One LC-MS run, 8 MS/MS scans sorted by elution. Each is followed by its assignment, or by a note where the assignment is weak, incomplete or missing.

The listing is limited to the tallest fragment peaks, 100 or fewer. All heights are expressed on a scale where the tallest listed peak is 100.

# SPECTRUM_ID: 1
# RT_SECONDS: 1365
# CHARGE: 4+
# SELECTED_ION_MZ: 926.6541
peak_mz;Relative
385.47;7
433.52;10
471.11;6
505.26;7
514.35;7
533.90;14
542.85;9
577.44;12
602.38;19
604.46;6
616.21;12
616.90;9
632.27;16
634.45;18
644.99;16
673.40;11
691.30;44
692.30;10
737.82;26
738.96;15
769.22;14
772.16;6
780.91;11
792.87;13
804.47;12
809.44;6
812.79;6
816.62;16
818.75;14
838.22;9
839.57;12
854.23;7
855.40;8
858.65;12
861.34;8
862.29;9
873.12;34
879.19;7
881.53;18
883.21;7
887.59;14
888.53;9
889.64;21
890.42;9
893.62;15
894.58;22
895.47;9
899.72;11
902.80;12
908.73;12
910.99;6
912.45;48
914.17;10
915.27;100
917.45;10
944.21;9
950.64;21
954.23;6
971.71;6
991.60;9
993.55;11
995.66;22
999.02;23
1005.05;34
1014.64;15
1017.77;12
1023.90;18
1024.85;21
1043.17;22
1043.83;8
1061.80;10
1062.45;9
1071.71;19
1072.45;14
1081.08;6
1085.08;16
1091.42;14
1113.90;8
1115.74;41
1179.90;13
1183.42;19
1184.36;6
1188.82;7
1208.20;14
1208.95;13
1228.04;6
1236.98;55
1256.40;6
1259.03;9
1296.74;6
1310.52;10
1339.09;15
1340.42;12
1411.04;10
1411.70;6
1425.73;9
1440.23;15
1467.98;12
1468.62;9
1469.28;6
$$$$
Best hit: (+229.16)-GGSGGSHGGGSGFGGESGGSYGGGEEASGSGGGYGGGSGK(+229.16) and a sodium ion in place of a proton (+21.982 Da), position not fixed by the fragments
ID confidence: 0.90
Marked peaks: b7++ at 385.47; b11++ at 514.35; b12++ at 542.85; y4 at 577.44; b13++ or y5-H2O at 616.21; b6 at 632.27; y5 at 634.45; b14++ at 644.99; b15++ or y6-H2O at 673.40; y6 at 691.30; y6 13C at 692.30; b16++ at 737.82; b7 at 769.22; y16++ at 804.47; y7 at 854.23; y18++ at 861.34; b20-H2O++ at 873.12; b9 at 883.21; a10 at 912.45; y20++ at 971.71; y24++ at 1115.74; y25++ or b26-H2O++ at 1179.90; b26++ at 1188.82; y27-H2O++ at 1228.04; y27++ at 1236.98; y13 at 1256.40; b29++ at 1296.74; y28++ or y14-NH3 at 1310.52; y29++ at 1339.09; y31++ at 1411.04; b33++ at 1425.73; y33++ at 1467.98

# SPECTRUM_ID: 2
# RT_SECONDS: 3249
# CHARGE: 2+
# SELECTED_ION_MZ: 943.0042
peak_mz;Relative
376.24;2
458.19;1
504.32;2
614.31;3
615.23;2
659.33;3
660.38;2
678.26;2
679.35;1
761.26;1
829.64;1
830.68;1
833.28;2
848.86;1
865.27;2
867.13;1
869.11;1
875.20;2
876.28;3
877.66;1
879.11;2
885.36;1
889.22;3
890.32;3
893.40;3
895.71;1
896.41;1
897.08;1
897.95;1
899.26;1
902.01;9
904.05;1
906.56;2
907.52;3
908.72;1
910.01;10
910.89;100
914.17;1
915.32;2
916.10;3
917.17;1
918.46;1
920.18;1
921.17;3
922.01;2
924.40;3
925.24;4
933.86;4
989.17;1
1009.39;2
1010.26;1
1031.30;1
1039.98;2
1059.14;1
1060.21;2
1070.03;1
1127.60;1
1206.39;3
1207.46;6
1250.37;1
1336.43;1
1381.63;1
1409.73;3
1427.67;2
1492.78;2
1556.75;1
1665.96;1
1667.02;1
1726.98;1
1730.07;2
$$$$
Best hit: (+229.16)-VM(+15.99)SDFAIN(+0.98)QEQK(+229.16)
ID confidence: 0.60
Alternative assignments: (+229.16)-VM(+15.99)SDFAINQEQK(+229.16) isolated at M+1, probability 0.05; (+229.16)-VM(+15.99)SDFAINQ(+0.98)EQK(+229.16), probability 0.05; other, probability 0.30
Deamidation and a 13C precursor both add about 1 Da.
Marked peaks for the first candidate: b4 at 678.26; y5 at 876.28; parent-H2O++ at 933.86; y8 at 1207.46; y10 at 1409.73

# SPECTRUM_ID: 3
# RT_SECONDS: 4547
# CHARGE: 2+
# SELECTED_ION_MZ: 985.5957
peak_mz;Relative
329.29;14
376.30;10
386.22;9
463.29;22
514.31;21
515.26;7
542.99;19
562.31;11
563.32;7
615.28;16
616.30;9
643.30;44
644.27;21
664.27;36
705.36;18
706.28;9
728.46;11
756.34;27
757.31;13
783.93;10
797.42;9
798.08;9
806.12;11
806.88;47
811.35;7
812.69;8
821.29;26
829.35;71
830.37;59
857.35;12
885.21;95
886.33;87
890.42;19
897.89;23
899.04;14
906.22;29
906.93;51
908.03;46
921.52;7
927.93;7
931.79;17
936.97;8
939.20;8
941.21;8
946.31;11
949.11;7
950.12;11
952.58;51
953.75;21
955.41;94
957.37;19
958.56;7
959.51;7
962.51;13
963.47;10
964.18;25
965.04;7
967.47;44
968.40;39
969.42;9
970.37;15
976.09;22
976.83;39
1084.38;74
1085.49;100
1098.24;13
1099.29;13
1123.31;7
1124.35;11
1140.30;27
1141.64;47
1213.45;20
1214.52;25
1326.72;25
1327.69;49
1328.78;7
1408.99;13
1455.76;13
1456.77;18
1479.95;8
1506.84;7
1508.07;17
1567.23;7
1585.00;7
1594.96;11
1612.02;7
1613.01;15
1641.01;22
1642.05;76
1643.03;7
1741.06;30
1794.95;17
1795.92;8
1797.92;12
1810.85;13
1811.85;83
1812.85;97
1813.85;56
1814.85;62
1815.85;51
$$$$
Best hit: (+229.16)-VGQ(+0.98)EIEVRPGIVSK(+229.16)
ID confidence: 0.55
Alternative assignments: (+229.16)-VGQEIEVRPGIVSK(+229.16) isolated at M+1, probability 0.35
Deamidation and a 13C precursor both add about 1 Da.
Marked peaks for the first candidate: b1 at 329.29; y1 at 376.30; b2 at 386.22; y2 at 463.29; y8++ at 542.99; y3 at 562.31; y10++ at 664.27; y11++ at 728.46; b13++ at 798.08; y6-H2O at 811.35; y13++ at 821.29; y6 at 829.35; parent-H2O++ at 976.83; y8 at 1084.38; b8-H2O at 1123.31; b8-NH3 at 1124.35; b8 at 1141.64; y9 at 1213.45; y10 at 1326.72; y11 at 1455.76; y12 at 1585.00; b13 at 1594.96; y13 at 1642.05; y13 13C at 1643.03

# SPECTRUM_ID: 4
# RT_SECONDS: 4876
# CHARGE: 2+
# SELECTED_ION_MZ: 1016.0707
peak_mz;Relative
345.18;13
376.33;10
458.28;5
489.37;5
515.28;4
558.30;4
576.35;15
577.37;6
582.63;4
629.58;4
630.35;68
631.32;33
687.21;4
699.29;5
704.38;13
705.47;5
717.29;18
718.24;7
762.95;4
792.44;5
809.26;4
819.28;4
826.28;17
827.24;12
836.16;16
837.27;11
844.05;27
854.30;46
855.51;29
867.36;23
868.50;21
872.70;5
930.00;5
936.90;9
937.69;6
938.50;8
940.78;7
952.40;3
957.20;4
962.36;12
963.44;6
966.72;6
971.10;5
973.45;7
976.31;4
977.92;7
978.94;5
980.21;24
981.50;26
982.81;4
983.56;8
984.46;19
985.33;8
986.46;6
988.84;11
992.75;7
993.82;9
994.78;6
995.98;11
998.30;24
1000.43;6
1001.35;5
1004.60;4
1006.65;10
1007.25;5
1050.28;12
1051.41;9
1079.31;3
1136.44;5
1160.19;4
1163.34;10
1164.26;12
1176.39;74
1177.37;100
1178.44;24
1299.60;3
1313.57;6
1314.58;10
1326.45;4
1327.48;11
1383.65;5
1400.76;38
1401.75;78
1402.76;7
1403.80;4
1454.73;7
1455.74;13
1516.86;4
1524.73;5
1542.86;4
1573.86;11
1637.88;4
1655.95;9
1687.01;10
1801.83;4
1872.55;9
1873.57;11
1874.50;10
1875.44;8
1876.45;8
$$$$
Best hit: (+229.16)-DLGDSHPVLYQ(+0.98)SLK(+229.16)
ID confidence: 0.85
Alternative assignments: other, probability 0.15
Mods: a TMT 6/10/11-plex tag on the N-terminus, deamidation on Q11 and a TMT 6/10/11-plex tag on K14; Mass error: +8.8 ppm; Bonds covered: 11 of 13; Residues the ladder does not order: P7-V8, Y10-Q11
Marked peaks: b1 at 345.18; y1 at 376.33; b2 at 458.28; y2 at 489.37; b3 at 515.28; y3-H2O at 558.30; y3 at 576.35; y3 13C at 577.37; b4 at 630.35; b4 13C at 631.32; b5-H2O at 699.29; b5 at 717.29; b5 13C at 718.24; y13++ at 844.05; b6 at 854.30; y5 at 868.50; y6 at 981.50; y9 at 1314.58; y10-H2O at 1383.65; y10 at 1401.75; y10 13C at 1402.76; b11 at 1455.74; y11 at 1516.86; b12-H2O at 1524.73; b12 at 1542.86; y12 at 1573.86; b13-H2O at 1637.88; b13 at 1655.95; y13 at 1687.01

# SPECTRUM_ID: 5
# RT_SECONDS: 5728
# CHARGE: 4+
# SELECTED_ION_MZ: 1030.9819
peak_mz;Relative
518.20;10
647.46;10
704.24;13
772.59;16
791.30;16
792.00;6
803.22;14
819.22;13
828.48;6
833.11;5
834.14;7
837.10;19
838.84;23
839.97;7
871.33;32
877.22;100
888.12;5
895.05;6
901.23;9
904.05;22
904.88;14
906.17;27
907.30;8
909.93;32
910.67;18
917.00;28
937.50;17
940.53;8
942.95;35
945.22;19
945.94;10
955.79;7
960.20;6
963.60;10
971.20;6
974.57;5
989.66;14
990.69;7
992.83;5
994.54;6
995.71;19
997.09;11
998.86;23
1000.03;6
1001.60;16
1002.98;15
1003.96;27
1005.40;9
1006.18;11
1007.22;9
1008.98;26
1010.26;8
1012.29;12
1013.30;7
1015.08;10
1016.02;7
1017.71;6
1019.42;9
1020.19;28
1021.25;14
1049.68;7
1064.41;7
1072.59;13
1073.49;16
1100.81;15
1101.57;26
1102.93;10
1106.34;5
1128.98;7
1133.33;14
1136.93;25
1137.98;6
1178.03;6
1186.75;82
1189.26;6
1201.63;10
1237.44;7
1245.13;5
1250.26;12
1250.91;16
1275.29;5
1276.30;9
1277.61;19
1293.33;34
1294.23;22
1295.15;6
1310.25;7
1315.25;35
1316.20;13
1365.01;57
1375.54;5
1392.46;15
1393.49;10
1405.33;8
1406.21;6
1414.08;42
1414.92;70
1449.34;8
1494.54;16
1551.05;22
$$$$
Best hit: (+229.16)-LGNC(+57.02)EPDN(+0.98)GK(+229.16)EC(+57.02)GPGTQVQEVVC(+57.02)INSDGEEVDR
ID confidence: 0.40
Alternative assignments: (+229.16)-LGNC(+57.02)EPDNGK(+229.16)EC(+57.02)GPGTQVQEVVC(+57.02)INSDGEEVDR isolated at M+1, probability 0.40; other, probability 0.20
Deamidation and a 13C precursor both add about 1 Da.
Marked peaks for the first candidate: y4 at 518.20; y6 at 704.24; b5 at 803.22; y7 at 819.22; y8-H2O at 888.12; y8 at 906.17; y8 13C at 907.30; b13++ at 945.94; b14++ at 994.54; y9 at 1020.19; y9 13C at 1021.25; b16++ at 1073.49; y10 at 1133.33; b18++ at 1186.75; b19++ at 1250.91; y11-H2O at 1275.29; y11-NH3 at 1276.30; y11 at 1293.33; y11 13C at 1294.23; b20++ at 1315.25; b21++ at 1365.01; y12 at 1392.46; y12 13C at 1393.49; b22++ at 1414.92; b23++ at 1494.54; b24++ at 1551.05

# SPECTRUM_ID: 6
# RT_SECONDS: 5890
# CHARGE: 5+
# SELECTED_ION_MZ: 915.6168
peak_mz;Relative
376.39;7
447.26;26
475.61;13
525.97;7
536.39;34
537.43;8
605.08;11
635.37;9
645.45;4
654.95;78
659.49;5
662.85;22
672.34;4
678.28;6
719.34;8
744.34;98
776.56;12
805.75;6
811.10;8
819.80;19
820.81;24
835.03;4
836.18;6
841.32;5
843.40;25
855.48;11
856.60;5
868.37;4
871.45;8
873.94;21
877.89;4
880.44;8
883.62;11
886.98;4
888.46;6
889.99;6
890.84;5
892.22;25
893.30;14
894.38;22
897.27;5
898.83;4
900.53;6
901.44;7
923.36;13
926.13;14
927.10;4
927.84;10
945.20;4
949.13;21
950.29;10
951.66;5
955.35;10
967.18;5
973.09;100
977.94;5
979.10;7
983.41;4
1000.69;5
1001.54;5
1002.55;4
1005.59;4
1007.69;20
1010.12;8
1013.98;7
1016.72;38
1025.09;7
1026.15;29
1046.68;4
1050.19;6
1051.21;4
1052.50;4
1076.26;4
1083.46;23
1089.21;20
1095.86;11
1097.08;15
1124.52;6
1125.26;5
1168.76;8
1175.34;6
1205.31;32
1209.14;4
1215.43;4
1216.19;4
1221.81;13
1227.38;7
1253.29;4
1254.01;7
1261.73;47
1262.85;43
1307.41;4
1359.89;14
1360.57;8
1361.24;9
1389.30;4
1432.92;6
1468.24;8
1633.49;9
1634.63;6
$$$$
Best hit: (+229.16)-C(+57.02)Q(+0.98)LGYK(+229.16)DYPTC(+57.02)VSC(+57.02)GC(+57.02)NPVGSASDEPC(+57.02)TGPC(+57.02)VC(+57.02)K(+229.16) isolated at M+2
ID confidence: 0.85
Alternative assignments: other, probability 0.15
Mods: a TMT 6/10/11-plex tag on the N-terminus, carbamidomethylation on C1, deamidation on Q2, a TMT 6/10/11-plex tag on K6, carbamidomethylation on C11, carbamidomethylation on C14, carbamidomethylation on C16, carbamidomethylation on C27, carbamidomethylation on C31, carbamidomethylation on C33 and a TMT 6/10/11-plex tag on K34; Bonds covered: 17 of 33; Residues the ladder does not order: C1-K6, P9-T10, S13-C16, P18-V19, G20-S21, D24-E25, P26-T28, P30-C31, C33-K34
Marked peaks: y2 at 536.39; y2 13C at 537.43; b6++ at 605.08; y3 at 635.37; b7++ at 662.85; b8++ at 744.34; y11++ at 776.56; y12++ at 819.80; b10++ at 843.40; y13++ at 855.48; y5 at 892.22; y5 13C at 893.30; b11++ at 923.36; y6 at 949.13; y6 13C at 950.29; b12++ at 973.09; b16++ at 1205.31; b17++ at 1261.73; b19++ at 1359.89; b25++ at 1633.49

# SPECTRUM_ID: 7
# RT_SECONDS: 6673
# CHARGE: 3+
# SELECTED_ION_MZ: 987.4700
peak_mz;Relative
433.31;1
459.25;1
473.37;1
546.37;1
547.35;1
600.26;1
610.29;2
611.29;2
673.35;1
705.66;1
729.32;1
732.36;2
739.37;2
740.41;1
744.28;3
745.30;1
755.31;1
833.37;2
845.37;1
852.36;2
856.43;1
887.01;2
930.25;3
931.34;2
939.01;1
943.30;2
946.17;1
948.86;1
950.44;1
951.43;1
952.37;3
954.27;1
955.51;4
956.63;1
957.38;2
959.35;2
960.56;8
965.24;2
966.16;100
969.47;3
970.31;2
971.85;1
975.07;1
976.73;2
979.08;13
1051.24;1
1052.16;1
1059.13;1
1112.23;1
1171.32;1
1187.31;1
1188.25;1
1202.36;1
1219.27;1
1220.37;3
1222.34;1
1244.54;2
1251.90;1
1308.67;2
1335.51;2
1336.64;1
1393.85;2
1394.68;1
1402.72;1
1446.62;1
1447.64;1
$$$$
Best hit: (+229.16)-NDITAWQ(+0.98)EC(+57.02)VNNSM(+15.99)AQLEHQAVR
ID confidence: 0.35
Alternative assignments: (+229.16)-NDITAWQEC(+57.02)VNNSM(+15.99)AQLEHQAVR isolated at M+1, probability 0.20; (+229.16)-N(+0.98)DITAWQEC(+57.02)VNNSM(+15.99)AQLEHQAVR, probability 0.10; (+229.16)-NDITAWQEC(+57.02)VNN(+0.98)SM(+15.99)AQLEHQAVR, probability 0.05; other, probability 0.30
Marked peaks for the first candidate: y5 at 610.29; y6 at 739.37; y6 13C at 740.41; b5 at 744.28; b5 13C at 745.30; b14++ at 955.51; b20++ at 1308.67; b22++ at 1393.85

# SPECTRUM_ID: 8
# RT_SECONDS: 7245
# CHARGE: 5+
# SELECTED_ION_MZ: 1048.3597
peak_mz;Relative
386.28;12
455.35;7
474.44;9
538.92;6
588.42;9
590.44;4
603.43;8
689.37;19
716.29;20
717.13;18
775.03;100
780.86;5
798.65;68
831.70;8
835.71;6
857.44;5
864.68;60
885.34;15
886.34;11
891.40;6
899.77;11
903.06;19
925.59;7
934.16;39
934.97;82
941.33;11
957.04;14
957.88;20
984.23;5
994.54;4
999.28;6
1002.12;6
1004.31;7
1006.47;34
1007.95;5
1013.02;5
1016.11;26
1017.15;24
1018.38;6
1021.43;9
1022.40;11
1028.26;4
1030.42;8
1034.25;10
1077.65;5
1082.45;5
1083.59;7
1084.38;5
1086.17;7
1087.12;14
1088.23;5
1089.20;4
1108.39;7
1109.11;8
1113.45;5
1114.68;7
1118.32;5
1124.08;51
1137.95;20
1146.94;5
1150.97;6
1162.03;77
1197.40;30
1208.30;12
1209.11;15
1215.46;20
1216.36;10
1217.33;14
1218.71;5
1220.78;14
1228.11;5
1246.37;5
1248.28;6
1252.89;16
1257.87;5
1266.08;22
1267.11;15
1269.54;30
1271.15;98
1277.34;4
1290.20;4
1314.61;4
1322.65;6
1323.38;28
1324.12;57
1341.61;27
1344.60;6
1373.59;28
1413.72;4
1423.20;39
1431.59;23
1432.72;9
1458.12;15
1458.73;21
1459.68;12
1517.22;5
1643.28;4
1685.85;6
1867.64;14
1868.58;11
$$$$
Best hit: (+229.16)-ETQTPVMAQ(+0.98)PK(+229.16)EDEEEDDDVVAPK(+229.16)PPIEPEEEK(+229.16)TLK(+229.16)
ID confidence: 0.45
Alternative assignments: (+229.16)-ETQTPVMAQPK(+229.16)EDEEEDDDVVAPK(+229.16)PPIEPEEEK(+229.16)TLK(+229.16) isolated at M+1, probability 0.40; other, probability 0.15
Deamidation and a 13C precursor both add about 1 Da.
Marked peaks for the first candidate: y4++ at 474.44; y5++ at 538.92; b3 at 588.42; y3 at 590.44; y6++ at 603.43; b4 at 689.37; b6 at 885.34; y18+++ at 903.06; y12++ at 934.97; y19+++ at 941.33; b13++ at 957.88; b15++ at 1087.12; y14++ at 1162.03; y15++ at 1197.40; b17++ at 1209.11; b19++ at 1324.12; y27+++ at 1341.61; b20++ at 1373.59; b21++ at 1423.20; b22++ at 1458.73; b24++ at 1685.85

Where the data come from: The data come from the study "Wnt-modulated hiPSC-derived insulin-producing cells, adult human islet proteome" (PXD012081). Organism: Homo sapiens. Conditions of this sample: run type: fraction series; material: hiPSC-derived pancreatic endocrine cells and adult pancreatic islets (mixed in TMT pool); extract: basic pH reversed-phase peptide fraction. Enzyme: trypsin. MS2 spectra: CID, acquired on Orbitrap Fusion. Low-resolution MS/MS; allow 0.5 m/z on fragment masses.